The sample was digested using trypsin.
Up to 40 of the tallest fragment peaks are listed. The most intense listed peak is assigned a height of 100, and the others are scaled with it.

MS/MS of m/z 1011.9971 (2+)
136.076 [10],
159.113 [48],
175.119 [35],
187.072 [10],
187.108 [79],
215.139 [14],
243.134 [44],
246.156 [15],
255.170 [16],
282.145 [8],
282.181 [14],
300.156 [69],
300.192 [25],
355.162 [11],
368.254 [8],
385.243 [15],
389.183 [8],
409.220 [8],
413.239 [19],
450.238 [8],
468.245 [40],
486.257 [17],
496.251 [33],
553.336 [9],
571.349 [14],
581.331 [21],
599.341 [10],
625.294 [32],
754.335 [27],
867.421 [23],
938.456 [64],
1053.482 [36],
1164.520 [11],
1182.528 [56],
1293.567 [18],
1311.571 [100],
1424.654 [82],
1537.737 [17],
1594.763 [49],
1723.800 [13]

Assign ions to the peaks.
immonium Y (136.076); a2 (159.113); y1 (175.119); int EG (187.072); b2 (187.108); int LE-CO (215.139); int LE (243.134); y2 (246.156); int LEG-H2O (282.145); b3-H2O (282.181); int LEG (300.156); b3 (300.192); y3 (409.220); int LEGL (413.239); b5-H2O (468.245); b5 (486.257); y4 (496.251); a6 (571.349); b6-H2O (581.331); b6 (599.341); y5 (625.294); y6 (754.335); y7 (867.421); y8 (938.456); y9 (1053.482); y10-H2O (1164.520); y10 (1182.528); y11-H2O (1293.567); y11 (1311.571); y12 (1424.654); y13 (1537.737); y14 (1594.763); y15 (1723.800)

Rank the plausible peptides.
{"SVLEGLLEEDALEESYAR": "very strong, 99%"}

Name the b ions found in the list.
b2, b3, b5 and b6.